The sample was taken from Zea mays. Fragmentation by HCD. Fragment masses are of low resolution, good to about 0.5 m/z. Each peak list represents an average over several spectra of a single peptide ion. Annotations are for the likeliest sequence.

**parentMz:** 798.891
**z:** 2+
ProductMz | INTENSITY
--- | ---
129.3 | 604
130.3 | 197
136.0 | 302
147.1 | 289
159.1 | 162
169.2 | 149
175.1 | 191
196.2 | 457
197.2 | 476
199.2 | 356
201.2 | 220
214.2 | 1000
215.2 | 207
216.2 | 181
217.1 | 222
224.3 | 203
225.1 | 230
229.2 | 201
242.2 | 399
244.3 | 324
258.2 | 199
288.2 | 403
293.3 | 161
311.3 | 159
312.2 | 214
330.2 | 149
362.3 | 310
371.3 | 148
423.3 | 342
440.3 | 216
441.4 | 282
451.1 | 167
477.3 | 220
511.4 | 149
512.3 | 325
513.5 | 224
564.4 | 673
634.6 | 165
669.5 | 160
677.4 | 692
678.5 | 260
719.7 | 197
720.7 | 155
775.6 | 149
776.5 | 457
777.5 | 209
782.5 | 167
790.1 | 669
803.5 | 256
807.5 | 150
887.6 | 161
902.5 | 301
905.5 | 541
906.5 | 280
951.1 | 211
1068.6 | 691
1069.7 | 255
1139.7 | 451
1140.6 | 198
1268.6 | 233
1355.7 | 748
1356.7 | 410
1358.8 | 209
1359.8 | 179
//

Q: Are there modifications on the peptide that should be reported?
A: No.

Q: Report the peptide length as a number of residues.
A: The peptide is 14 residues long.

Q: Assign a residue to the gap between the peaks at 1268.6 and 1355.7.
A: Peak-to-peak difference 87.1; matches serine (S), residue mass 87.0.

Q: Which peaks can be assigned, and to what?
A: 147.1 (y1 +K), 362.3 (y3 +SQ), 477.3 (y4 +D), 564.4 (y5 +S), 677.4 (y6 +L), 776.5 (y7 +V), 905.5 (y8 +E), 1068.6 (y9 +Y), 1139.7 (y10 +A), 1268.6 (y11 +E), 1355.7 (y12 +S), 242.2 (b2 +QI), 258.2 (y2-NH3), 887.6 (y8-H2O), 669.5 (y12-H2O++), 224.3 (b2-H2O), 225.1 (b2-NH3), 311.3 (b3-H2O), 312.2 (b3-NH3), 440.3 (b4-H2O), 441.4 (b4-NH3), 511.4 (b5-H2O), 512.3 (b5-NH3), 803.5 (b7-H2O), 902.5 (b8-H2O), 214.2 (a2), 790.1 (parent-H2O++), 136.0 (imm. Y), 678.5 (y6 isotope), 777.5 (y7 isotope), 906.5 (y8 isotope), 1069.7 (y9 isotope), 1140.6 (y10 isotope), 1356.7 (y12 isotope)

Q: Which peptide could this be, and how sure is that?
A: QISEAYEVLSDSQK
ID confidence: very high

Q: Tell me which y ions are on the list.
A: y1, y3, y4, y5, y6, y7, y8, y9, y10, y11 and y12.

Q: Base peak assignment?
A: m/z 214.2 is labelled a2, which refers to the first 2 residues (QI), charge 1+, minus CO.

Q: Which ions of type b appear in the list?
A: b2.

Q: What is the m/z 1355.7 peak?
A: At m/z 1355.7: y12, corresponding to the last 12 residues (SEAYEVLSDSQK), charge 1+.